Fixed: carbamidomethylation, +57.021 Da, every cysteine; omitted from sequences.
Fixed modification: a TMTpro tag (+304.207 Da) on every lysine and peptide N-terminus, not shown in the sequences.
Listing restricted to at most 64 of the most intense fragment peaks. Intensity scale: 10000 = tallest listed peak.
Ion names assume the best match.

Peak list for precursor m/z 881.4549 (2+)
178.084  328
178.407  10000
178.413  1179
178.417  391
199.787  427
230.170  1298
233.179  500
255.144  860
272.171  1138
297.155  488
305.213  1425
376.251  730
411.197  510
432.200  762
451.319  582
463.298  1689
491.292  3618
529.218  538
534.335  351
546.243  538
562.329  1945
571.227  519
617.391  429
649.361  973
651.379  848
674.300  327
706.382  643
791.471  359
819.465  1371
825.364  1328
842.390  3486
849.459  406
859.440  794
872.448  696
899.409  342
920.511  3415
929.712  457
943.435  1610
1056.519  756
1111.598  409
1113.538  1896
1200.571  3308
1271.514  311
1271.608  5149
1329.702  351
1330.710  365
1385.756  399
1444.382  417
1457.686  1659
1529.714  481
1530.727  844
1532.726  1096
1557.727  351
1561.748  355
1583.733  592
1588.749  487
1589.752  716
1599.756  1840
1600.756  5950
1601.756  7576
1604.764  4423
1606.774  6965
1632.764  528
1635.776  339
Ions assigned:
| m/z | ion |
|---|---|
| 272.17 | y2 +PR |
| 432.20 | y3 +C |
| 546.24 | y4 +N |
| 674.30 | y5 +Q |
| 842.39 | y7 +PA |
| 943.44 | y8 +T |
| 1056.52 | y9 +L |
| 1113.54 | y10 +G |
| 1200.57 | y11 +S |
| 1271.61 | y12 +A |
| 491.29 | b1 +W |
| 562.33 | b2 +A |
| 649.36 | b3 +S |
| 706.38 | b4 +G |
| 819.47 | b5 +L |
| 920.51 | b6 +T |
| 1330.71 | b10 |
| 255.14 | y2-NH3 |
| 529.22 | y4-NH3 |
| 825.36 | y7-NH3 |
| 463.30 | a1 |
| 534.34 | a2 |
| 791.47 | a5 |
| 872.45 | precursor-H2O++ |
| 297.16 | PAQ internal |
| 411.20 | PAQN internal |
| 571.23 | PAQNC internal |
| 305.21 | intact tag |
Interpretation: WASGLTPAQNCPR (near certain, 99%)
Theoretical neutral mass: 1760.8953 Da
Intensity explained: 42%
Bond coverage: 10 of 12
From protein: Tapasin (TAPBP, O15533)
Residues: 105-117
Protein's organism: Homo sapiens
Residues the ladder does not order: P7-A8, P12-R13

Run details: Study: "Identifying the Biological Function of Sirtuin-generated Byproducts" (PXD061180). Sample source (organism): Homo sapiens. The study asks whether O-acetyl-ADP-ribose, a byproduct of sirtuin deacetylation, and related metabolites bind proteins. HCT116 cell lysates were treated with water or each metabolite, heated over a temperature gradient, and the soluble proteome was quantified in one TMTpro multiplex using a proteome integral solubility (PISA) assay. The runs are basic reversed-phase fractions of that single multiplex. The sample: strain: HCT116; material: cell lysate; extract: soluble fraction after 48-58 °C heat gradient; multiplexed treatments: water control, O-acetyl-ADP-ribose, ADP-ribose, nicotinamide, NAD, AMP (1 mM each). Proteins were subjected to digestion with trypsin. Measured on Orbitrap Fusion Lumos (HCD).